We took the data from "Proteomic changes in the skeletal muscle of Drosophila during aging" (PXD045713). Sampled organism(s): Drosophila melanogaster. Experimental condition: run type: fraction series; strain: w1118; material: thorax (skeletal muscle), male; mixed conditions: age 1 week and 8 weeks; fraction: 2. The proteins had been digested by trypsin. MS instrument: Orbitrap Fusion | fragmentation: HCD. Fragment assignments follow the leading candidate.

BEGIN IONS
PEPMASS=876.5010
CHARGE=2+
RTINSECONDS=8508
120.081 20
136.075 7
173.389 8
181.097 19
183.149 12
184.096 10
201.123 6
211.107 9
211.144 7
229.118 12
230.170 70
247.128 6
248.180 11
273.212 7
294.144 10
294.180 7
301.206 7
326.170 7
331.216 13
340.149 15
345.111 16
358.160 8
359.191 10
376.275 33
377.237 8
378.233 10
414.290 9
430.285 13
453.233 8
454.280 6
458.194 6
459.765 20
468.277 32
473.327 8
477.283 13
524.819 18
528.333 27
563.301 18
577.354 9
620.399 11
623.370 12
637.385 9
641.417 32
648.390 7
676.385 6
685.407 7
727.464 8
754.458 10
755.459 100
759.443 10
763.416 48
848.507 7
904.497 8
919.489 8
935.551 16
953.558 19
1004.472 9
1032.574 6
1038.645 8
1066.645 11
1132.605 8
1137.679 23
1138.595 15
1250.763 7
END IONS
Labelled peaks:
ion	m/z
cleaved tag	230.170
y1	376.275
immonium F	120.081
b3	563.301
y3	620.399
b1	377.237
b6	904.497
b8	1132.605
a4	648.390
y5	848.507
b4	676.385
Candidate peptides:
  [TMT6plex]-FADLLDIDMLK[TMT6plex] | 90%
Molecular formula: C75[13C]8H136N14[15N]2O22S | Calculated monoisotopic mass: 1750.9945 Da | Share of listed intensity explained: 21% | Bonds covered: 6 of 10 | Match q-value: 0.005 | Protein match: Uncharacterized protein, isoform A (Dmel\CG8034, Q9VWJ1) | Position in protein: 420-430 | Species: Drosophila melanogaster | Observed mass: 1750.987 Da | Residues whose order the peaks leave open: A2-D3, L5-D6, I7-D8, M9-L10